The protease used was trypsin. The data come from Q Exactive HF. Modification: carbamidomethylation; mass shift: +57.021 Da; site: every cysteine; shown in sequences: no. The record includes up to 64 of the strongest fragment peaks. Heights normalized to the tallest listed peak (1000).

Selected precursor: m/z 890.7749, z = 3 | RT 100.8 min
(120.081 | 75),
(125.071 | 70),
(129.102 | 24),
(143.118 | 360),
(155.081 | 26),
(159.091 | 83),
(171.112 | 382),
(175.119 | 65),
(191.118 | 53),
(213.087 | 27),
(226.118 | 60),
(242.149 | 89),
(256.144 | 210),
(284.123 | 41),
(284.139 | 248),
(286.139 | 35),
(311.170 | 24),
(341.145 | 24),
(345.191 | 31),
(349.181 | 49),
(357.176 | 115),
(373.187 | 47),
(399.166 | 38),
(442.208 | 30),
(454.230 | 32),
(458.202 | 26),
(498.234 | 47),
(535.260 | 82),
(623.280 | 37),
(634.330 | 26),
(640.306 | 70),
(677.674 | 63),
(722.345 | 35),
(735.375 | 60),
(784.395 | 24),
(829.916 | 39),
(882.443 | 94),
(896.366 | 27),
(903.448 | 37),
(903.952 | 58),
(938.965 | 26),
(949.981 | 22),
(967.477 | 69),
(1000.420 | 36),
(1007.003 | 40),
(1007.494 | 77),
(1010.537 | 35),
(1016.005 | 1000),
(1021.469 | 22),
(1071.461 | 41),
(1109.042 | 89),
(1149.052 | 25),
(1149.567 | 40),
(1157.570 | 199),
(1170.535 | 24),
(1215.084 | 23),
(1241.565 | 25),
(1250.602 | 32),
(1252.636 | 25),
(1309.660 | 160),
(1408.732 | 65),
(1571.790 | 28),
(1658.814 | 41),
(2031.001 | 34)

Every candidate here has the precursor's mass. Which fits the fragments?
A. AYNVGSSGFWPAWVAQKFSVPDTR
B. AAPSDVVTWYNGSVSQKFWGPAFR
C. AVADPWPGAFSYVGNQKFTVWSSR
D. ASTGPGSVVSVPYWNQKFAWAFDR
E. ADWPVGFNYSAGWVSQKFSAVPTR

AVADPWPGAFSYVGNQKFTVWSSR, choice C. Totals of matched b and y ions: 1 for A, 3 for B, 27 for C, 2 for D and 2 for E.

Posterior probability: 0.99
Annotation: y1 at 175.119; y3 at 349.181; y4 at 535.260; y5 at 634.330; y6 at 735.375; y7 at 882.443; y8 at 1010.537; y10 at 1252.636; y11 at 1309.660; y12 at 1408.732; y13 at 1571.790; y14 at 1658.814; y14(2+) at 829.916; y15(2+) at 903.448; y16(2+) at 938.965; y17(2+) at 967.477; y18 at 2031.001; y18(2+) at 1016.005; y19(2+) at 1109.042; y20(2+) at 1157.570; y21(2+) at 1215.084; y22(2+) at 1250.602; b2 at 171.112; b3 at 242.149; b4 at 357.176; b5 at 454.230; b6 at 640.306; y18-H2O(2+) at 1007.003; y18-NH3(2+) at 1007.494; y20-NH3(2+) at 1149.052; a2 at 143.118; internal PG at 155.081; internal DP at 213.087; internal PGA at 226.118; internal PW-CO at 256.144; internal ADP at 284.123; internal PW at 284.139; internal VAD at 286.139; internal VWS at 373.187; internal DPW at 399.166; internal PGAFSY at 623.280; imm(F) at 120.081; imm(W) at 159.091; y15(2+)+i at 903.952